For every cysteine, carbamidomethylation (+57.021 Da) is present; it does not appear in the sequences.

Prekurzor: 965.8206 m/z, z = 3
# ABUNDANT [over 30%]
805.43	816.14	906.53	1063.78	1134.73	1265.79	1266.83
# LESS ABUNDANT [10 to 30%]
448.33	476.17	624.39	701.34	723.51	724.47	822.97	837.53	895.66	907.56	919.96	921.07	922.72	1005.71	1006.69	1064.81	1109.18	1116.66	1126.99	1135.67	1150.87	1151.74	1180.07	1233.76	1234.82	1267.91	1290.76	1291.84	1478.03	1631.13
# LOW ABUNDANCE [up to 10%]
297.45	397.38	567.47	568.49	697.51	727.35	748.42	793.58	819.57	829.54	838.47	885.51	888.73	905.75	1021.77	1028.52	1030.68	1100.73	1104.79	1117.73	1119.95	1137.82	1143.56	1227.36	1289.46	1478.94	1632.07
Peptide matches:
  RPQELVNLLSDPDQGVEVTGHYETAK: secure, 99%
Theoretical neutral mass: 2894.4410 Da; Bond coverage: 18 of 25; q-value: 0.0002; Residues whose order the peaks leave open: R1-L5, P12-D13, T24-K26
Labelled peaks: y4 448.33, b8++ 476.17, b5 624.39, b6 723.51, y6 748.42, y7 805.43, y15++ 816.14, b7-H2O 819.57, b7 837.53, b7 iso1 838.47, y8 906.53, y8 iso1 907.56, a8 922.72, y9 1005.71, y9 iso1 1006.69, b9 1063.78, b9 iso1 1064.81, y10-H2O 1116.66, y10 1134.73, y10 iso1 1135.67, b21++ 1143.56, b10 1150.87, b10 iso1 1151.74, y11 1233.76, b11 1265.79, b11 iso1 1266.83, b23++ 1289.46, y12 1290.76, y12 iso1 1291.84, b13 1478.03, b13 iso1 1478.94, y15 1631.13, y15 iso1 1632.07

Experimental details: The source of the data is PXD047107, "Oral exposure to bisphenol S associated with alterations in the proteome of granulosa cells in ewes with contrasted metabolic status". In terms of species, the sample is from Ovis aries. The study examines how chronic oral bisphenol S exposure (0 or 50 µg/kg/day) affects the granulosa cell proteome of ewes on restricted or well-fed diets, in a 2x2 design with 4 pooled biological replicates per group. Recorded for this sample: strain: Ile-de-France; material: granulosa cells from preovulatory follicles; fraction: gel band 1. The proteins underwent trypsin digestion. Data acquired on LTQ Orbitrap Velos. Fragment masses are of low resolution, good to about 0.5 m/z.